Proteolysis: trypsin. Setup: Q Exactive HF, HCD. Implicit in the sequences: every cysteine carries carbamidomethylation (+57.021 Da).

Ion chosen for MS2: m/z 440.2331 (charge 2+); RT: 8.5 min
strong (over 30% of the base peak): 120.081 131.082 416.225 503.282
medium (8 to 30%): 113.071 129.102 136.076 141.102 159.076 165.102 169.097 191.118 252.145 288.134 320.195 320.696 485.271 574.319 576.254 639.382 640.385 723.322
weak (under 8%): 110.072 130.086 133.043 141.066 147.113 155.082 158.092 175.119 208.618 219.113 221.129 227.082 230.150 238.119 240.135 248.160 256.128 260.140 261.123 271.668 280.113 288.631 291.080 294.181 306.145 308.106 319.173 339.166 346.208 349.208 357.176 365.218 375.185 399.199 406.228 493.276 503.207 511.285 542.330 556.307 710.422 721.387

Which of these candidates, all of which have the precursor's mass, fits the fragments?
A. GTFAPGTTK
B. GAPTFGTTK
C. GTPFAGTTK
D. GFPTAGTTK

A fits best. Matched fragment ions of the b and y series: 10 for A, 4 for B, 7 for C and 4 for D.

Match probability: 99%
Ion assignments:
y_1 +K	147.113
y_2 +T	248.160
y_3 +T	349.208
y_4 +G	406.228
y_5 +P	503.282
y_5 2+	252.145
y_6 +A	574.319
y_7 +F	721.387
b_2 +GT	159.076
b_3 +F	306.145
y_1-H2O	129.102
y_1-NH3	130.086
y_2-H2O	230.150
y_5-H2O	485.271
y_6-H2O	556.307
b_2-H2O	141.066
b_3-H2O	288.134
a_2	131.082
AP-CO internal	141.102
PG internal	155.082
AP internal	169.097
FA-CO internal	191.118
FA internal	219.113
PGT-H2O internal	238.119
PGT internal	256.128
PGTT internal	357.176
imm(F)	120.081